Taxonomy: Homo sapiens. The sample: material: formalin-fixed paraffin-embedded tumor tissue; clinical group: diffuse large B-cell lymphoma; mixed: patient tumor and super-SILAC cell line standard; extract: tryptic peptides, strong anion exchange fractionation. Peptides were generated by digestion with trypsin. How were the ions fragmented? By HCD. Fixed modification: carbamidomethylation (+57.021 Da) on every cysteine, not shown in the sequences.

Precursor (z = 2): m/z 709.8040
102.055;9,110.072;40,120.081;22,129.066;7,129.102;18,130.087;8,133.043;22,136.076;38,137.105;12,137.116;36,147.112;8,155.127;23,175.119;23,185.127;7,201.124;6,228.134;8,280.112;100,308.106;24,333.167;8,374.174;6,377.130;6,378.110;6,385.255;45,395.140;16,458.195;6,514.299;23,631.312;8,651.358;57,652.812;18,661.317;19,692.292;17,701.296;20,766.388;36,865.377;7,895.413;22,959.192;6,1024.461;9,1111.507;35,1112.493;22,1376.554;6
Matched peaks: 175.12 (y1+ +R) | 385.26 (y3+ +PL) | 514.30 (y4+ +E) | 651.36 (y5+ +H) | 766.39 (y6+ +N[Deamidated]) | 1024.46 (y8+ +EE) | 1111.51 (y9+ +S) | 308.11 (b2+ +CF) | 395.14 (b3+ +S) | 377.13 (b3-H2O+) | 133.04 (a1+) | 280.11 (a2+) | 701.30 (precursor-NH3++) | 102.06 (Imm-E) | 110.07 (Imm-H) | 120.08 (Imm-F)
ID: CFSEEN[Deamidated]HEPLR
Confidence: 99%
Mods: deamidation on N6; Chemical formula: C59H87N17O22S; Calculated mass: 1417.5932 Da; Mass error: +0.2 ppm; Explained intensity: 60%; Bonds covered: 7 of 10; Source protein: Vacuolar protein sorting-associated protein 35 (VPS35, Q96QK1); Neutral mass: 1417.593 Da; Stretches of unproven order: C1-F2, P9-L10